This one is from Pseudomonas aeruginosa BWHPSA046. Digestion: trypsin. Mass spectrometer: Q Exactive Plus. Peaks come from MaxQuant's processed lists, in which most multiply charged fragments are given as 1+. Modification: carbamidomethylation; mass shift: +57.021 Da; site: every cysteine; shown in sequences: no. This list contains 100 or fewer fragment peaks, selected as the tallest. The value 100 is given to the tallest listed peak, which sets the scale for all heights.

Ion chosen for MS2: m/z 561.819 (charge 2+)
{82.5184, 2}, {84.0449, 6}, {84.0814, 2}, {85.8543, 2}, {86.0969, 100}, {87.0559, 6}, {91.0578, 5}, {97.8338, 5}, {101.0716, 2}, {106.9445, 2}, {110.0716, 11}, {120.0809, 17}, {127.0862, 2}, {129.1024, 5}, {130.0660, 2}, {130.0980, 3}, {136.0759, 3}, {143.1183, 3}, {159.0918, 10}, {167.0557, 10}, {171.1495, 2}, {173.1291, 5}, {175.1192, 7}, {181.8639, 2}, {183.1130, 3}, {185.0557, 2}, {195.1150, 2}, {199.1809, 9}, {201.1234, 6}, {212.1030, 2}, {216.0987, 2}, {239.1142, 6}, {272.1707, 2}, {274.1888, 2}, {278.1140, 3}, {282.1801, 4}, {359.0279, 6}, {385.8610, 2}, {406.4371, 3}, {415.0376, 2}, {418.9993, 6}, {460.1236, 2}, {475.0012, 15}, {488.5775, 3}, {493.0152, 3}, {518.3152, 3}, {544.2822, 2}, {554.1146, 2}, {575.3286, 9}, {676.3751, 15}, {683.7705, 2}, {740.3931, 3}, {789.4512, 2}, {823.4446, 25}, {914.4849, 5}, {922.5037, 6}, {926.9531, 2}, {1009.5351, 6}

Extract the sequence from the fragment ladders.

The 2+ precursor ion, m/z 561.819, has neutral mass 1121.623 Da.

y ions: C-terminus first, starting mass water plus a proton (19.018):
y1 175.1192: +156.1014 = R
y(n) 518.3152: +343.1960 = an open gap
y(n) 575.3286: +57.0134 = G
y(n) 676.3751: +101.0465 = T
y(n) 823.4446: +147.0695 = F
y(n) 922.5037: +99.0591 = V
y(n) 1009.5351: +87.0314 = S
Subtract the last y ion from the whole peptide (MH+): 113.10 = L/I

Putting the steps together: LSVFTG[gap 343.1960]R. This is not a full sequence. Leu and Ile weigh the same, so both are written L.

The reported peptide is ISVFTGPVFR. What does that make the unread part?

343.1960: PVF, 343.190 by calculation
The whole peptide comes to 1121.623 Da, against 1121.623 measured.

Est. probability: 99%
What each peak is: 86.0969 immonium L/I; 120.0809 immonium F; 173.1291 a2; 175.1192 y1; 183.1130 b2-H2O; 201.1234 b2; 282.1801 b3-H2O; 518.3152 y4; 575.3286 y5; 676.3751 y6; 823.4446 y7; 922.5037 y8; 1009.5351 y9